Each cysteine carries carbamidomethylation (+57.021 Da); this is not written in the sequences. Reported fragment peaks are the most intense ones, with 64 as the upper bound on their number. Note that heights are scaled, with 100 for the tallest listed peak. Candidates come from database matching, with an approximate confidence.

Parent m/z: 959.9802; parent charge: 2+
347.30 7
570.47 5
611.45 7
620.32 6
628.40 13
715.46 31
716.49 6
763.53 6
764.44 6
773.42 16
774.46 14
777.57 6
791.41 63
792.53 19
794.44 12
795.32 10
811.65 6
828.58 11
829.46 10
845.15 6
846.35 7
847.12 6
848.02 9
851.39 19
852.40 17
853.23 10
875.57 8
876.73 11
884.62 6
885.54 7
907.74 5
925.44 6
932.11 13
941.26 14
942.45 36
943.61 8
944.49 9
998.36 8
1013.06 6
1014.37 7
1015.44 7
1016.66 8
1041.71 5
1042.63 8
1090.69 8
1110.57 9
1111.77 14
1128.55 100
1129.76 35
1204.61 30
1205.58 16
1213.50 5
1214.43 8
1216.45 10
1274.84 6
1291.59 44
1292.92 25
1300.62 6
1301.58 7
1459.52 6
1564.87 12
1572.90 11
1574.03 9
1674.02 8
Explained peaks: 347.30 y3+ +TNL, 715.46 y7+, 829.46 y8+ +N, 944.49 y9+ +D, 1128.55 y11+ +PS, 1291.59 y12+ +Y, 1564.87 y14+ +SW, 628.40 b5+, 791.41 b6+ +Y, 1090.69 b9+ +PSD, 1204.61 b10+ +N, 1301.58 b11+ +P, 1572.90 b14+ +GTL, 1110.57 y11-H2O+, 611.45 b5-NH3+, 773.42 b6-H2O+, 763.53 a6+, 716.49 y7+ isotope, 792.53 b6+ isotope, 1205.58 b10+ isotope, 1574.03 b14+ isotope
Possible peptides: {"QILSWYPSDNPGTLTNL": "very high, 98%"}
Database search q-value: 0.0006 | Organism: Myxococcus xanthus | Neutral mass: 1917.946 Da | Specificity: one end was not made by the enzyme | Residues the ladder does not order: Q1-L3, S4-W5, P7-S8, G12-L14, T15-L17

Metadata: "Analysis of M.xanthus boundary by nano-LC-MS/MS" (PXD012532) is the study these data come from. Sample: Myxococcus xanthus DK 1622. Experimental condition: strain: DK1622; material: colony cells from interaction zone; medium: CTT agar (1.5%); pairing: wild type with wild type (non-boundary); genotype: wild type. Protein cleavage by trypsin. Acquired on LTQ Orbitrap Velos with CID. Fragment masses are of low resolution, good to about 0.5 m/z.